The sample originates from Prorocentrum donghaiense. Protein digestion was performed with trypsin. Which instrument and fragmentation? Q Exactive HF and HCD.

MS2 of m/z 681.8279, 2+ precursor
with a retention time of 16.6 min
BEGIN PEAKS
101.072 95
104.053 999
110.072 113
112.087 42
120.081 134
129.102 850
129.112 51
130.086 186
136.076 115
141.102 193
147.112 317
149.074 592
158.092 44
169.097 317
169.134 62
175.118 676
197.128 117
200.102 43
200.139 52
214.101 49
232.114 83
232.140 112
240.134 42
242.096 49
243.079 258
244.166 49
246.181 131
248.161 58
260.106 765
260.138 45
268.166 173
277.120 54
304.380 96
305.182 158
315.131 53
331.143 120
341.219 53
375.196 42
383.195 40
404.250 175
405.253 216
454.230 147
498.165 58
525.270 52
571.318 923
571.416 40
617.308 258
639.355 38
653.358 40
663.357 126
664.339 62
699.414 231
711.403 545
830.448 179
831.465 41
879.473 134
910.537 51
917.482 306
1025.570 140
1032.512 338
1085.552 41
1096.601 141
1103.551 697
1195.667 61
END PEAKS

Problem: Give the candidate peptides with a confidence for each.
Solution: MQADSMKPVAER
Estimated probability: 99%

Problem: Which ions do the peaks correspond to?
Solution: {"imm. M": 104.05, "y5": 571.32, "b2": 260.11, "y10": 1103.55, "y1": 175.12, "y9": 1032.51, "y8": 917.48, "b2-NH3": 243.08, "y6": 699.41, "y7": 830.45, "int PVA": 268.17, "b3": 331.14, "int PV": 197.13, "imm. Q": 101.07, "a2": 232.11, "int PV-CO": 169.13, "int QAD": 315.13, "imm. R": 129.11, "b2-H2O": 242.10, "y1-NH3": 158.09, "int QA": 200.10, "imm. R-NH3": 112.09, "y3": 375.20}

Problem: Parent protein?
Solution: Mitochondrial 2-oxoglutarate/malate carrier protein (PCOR1329_LOCUS76855, A0ABN9XIA0, Prorocentrum cordatum), residues 132 to 143 (not unique: other genes encoding it, 1).

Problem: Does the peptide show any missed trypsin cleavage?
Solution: Missed cleavages: none.

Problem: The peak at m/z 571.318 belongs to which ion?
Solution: At m/z 571.318 the ion is y5, which denotes the last 5 residues (PVAER), charge 1+.